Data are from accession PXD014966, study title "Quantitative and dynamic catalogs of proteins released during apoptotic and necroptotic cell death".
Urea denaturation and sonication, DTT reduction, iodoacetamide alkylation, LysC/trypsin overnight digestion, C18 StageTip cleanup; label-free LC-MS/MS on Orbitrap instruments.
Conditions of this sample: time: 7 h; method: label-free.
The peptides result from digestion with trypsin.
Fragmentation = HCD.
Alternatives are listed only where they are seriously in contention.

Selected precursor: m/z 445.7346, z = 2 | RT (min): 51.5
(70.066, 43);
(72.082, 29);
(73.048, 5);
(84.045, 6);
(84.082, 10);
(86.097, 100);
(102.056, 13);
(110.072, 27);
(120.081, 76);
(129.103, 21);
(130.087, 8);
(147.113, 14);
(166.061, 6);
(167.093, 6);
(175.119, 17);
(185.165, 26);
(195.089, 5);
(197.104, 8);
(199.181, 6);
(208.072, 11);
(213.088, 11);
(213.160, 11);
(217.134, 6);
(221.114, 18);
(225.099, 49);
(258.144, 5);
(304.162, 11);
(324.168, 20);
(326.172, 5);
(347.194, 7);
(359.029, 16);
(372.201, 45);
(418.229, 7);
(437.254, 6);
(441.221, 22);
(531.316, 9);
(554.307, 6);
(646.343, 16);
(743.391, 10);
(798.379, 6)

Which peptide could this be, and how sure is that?
FPDLAAEK, probability 0.99

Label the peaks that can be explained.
[(147.113, "y1"), (347.194, "y3"), (418.229, "y4"), (531.316, "y5"), (646.343, "y6"), (743.391, "y7"), (372.201, "y7++"), (129.103, "y1-H2O"), (130.087, "y1-NH3"), (258.144, "y2-H2O"), (217.134, "a2"), (213.088, "int(PD)"), (326.172, "int(PDL)"), (70.066, "Imm-P"), (84.045, "Imm-E-H2O"), (84.082, "Imm-K-NH3"), (86.097, "Imm-L/I"), (102.056, "Imm-E"), (120.081, "Imm-F")]

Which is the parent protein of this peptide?
Coiled-coil domain-containing protein 25 (CCDC25, Q86WR0), residues 141 to 148.

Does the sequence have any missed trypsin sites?
None were missed.